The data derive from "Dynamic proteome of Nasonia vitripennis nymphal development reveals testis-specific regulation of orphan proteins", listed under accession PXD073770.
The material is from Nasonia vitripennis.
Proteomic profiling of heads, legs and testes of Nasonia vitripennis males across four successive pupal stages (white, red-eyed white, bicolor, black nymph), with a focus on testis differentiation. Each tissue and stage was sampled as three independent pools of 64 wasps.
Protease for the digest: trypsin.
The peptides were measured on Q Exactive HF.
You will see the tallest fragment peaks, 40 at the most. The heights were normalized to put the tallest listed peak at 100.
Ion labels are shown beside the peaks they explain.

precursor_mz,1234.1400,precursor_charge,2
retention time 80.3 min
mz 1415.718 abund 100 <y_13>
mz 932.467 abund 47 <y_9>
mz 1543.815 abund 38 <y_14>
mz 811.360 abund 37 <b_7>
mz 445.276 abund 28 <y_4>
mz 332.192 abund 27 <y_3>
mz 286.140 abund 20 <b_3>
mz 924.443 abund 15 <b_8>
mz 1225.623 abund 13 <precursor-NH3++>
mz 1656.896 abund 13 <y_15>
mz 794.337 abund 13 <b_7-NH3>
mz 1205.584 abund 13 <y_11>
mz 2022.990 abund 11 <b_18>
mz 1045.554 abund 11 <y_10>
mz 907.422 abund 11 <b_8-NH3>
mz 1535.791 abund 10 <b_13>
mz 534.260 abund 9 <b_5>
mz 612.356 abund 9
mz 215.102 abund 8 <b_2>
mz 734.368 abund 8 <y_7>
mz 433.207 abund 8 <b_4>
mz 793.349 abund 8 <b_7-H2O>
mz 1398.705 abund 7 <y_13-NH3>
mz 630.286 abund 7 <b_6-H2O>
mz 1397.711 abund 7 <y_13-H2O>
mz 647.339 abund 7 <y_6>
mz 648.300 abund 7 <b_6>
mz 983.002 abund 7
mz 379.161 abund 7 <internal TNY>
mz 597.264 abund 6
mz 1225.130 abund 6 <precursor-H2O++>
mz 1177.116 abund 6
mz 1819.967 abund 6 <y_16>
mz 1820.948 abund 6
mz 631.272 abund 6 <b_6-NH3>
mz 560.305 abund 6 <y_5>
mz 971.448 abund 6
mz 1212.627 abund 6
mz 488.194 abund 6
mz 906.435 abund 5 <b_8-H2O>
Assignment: DVAFTNYIKPIC[Carbamidomethyl]LPTSSDIGQK (90%)
Modified residues: carbamidomethylation on C12
Chemical formula: C110H175N27O35S
Explained intensity: 91%
Protein's organism: Nasonia vitripennis
Stretches of unproven order: D1-V2, P10-I11, P14-T15, G20-K22